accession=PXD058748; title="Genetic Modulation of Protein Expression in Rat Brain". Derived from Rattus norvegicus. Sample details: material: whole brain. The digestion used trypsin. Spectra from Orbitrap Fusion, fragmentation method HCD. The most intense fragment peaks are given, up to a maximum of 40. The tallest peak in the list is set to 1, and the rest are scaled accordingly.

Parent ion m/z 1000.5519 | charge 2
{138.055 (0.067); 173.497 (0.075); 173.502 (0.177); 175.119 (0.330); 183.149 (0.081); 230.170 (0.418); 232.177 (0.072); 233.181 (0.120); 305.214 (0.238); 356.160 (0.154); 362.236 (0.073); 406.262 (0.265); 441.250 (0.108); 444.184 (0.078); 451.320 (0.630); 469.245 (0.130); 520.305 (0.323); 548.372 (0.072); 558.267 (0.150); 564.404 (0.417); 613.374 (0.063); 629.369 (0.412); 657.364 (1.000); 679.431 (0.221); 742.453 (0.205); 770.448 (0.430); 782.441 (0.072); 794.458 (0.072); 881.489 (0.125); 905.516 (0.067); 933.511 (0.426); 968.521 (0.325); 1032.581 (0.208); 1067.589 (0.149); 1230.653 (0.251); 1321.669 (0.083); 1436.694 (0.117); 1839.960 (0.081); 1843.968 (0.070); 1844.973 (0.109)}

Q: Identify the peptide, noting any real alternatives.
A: [TMTpro]-TNHIYVSSDDIK[TMTpro]
Assignment confidence: 99%

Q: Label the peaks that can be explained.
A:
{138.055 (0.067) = ?; 173.497 (0.075) = ?; 173.502 (0.177) = ?; 175.119 (0.330) = ?; 183.149 (0.081) = ?; 230.170 (0.418) = ?; 232.177 (0.072) = ?; 233.181 (0.120) = ?; 305.214 (0.238) = intact tag; 356.160 (0.154) = ?; 362.236 (0.073) = ?; 406.262 (0.265) = b1; 441.250 (0.108) = ?; 444.184 (0.078) = ?; 451.320 (0.630) = y1; 469.245 (0.130) = ?; 520.305 (0.323) = b2; 548.372 (0.072) = ?; 558.267 (0.150) = ?; 564.404 (0.417) = y2; 613.374 (0.063) = ?; 629.369 (0.412) = a3; 657.364 (1.000) = b3; 679.431 (0.221) = y3; 742.453 (0.205) = a4; 770.448 (0.430) = b4; 782.441 (0.072) = ?; 794.458 (0.072) = y4; 881.489 (0.125) = y5; 905.516 (0.067) = a5; 933.511 (0.426) = b5; 968.521 (0.325) = y6; 1032.581 (0.208) = b6; 1067.589 (0.149) = y7; 1230.653 (0.251) = y8; 1321.669 (0.083) = b9; 1436.694 (0.117) = b10; 1839.960 (0.081) = ?; 1843.968 (0.070) = ?; 1844.973 (0.109) = ?}

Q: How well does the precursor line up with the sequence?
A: Expected m/z 1000.5509; deviation +1.0 ppm.

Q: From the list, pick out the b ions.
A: b1, b2, b3, b4, b5, b6, b9 and b10.

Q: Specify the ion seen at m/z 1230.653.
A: Peak m/z 1230.653 -> y8: the last 8 residues (YVSSDDIK), charge 1+.

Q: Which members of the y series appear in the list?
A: y1, y2, y3, y4, y5, y6, y7 and y8.